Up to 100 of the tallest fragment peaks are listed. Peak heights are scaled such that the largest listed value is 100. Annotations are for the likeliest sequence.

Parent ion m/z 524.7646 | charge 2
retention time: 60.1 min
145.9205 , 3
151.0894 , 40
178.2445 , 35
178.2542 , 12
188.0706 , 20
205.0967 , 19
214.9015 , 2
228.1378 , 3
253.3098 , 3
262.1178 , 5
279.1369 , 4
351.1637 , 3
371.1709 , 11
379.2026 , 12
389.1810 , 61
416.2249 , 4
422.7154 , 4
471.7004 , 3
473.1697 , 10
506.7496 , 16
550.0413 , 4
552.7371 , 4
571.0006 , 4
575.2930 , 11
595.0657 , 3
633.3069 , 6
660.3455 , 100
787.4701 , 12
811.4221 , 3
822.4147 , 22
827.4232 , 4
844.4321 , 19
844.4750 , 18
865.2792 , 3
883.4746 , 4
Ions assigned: 205.0967 = y1+ +W, 389.1810 = y3+ +PS, 633.3069 = y5+ +PF, 416.2249 = b4+, 660.3455 = b6+ +PF, 379.2026 = b7++ +P, 844.4321 = b8+ +S, 422.7154 = b8++, 371.1709 = y3-H2O+
Best hit: GTRTPFPSW 98%
PTMs: none; Chemical formula: C49H69N13O13; Precursor mass error: +0.8 ppm; Matched intensity: 48%; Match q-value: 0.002; Protein's organism: Homo sapiens; Precursor neutral mass: 1047.515 Da

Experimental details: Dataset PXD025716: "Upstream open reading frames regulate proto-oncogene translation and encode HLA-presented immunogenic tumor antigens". Biological source: Homo sapiens. The sample: material: CD34-enriched hematopoietic progenitor cells from mobilized blood; clinical group: benign (no hematological malignancy); extract: HLA class I peptides (W6/32 immunoaffinity); method: nano-LC-MS/MS, Orbitrap Fusion Lumos, CID, positive. Peptides analyzed as is, no protease digest. Spectra were acquired by CID fragmentation.